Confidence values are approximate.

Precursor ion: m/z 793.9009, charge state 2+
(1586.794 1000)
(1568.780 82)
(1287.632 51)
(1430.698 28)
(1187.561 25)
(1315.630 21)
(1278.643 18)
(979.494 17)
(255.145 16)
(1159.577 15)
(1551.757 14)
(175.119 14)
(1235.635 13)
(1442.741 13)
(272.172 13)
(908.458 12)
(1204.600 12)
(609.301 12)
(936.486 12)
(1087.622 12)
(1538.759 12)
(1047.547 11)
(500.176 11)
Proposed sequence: GSFGELALLYNQPR, carrying a sodium ion in place of a proton (+21.982 Da) at an undetermined site (confidence 0.40) or anything else (confidence 0.60)
Precursor neutral mass: 1585.787 Da
Fragment ions: 1586.794 = precursor | 1287.632 = a12 | 1187.561 = b11 | 1315.630 = b12 | 1278.643 = y11-NH3 | 255.145 = y2-NH3 | 1159.577 = a11 | 175.119 = y1 | 1442.741 = y12 | 272.172 = y2 | 1087.622 = y9 | 500.176 = b5

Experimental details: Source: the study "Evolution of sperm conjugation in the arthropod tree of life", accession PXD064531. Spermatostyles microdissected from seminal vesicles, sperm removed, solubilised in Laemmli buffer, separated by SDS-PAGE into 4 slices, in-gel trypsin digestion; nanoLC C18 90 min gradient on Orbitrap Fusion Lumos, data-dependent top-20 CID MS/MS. Sample conditions: organism: Cuerna striata; material: spermatostyles (pooled from several males); extract: SDS-PAGE gel slice, in-gel tryptic digest; fraction: gel slice 2. Proteins were subjected to digestion with trypsin. Instrument | Orbitrap Fusion Lumos.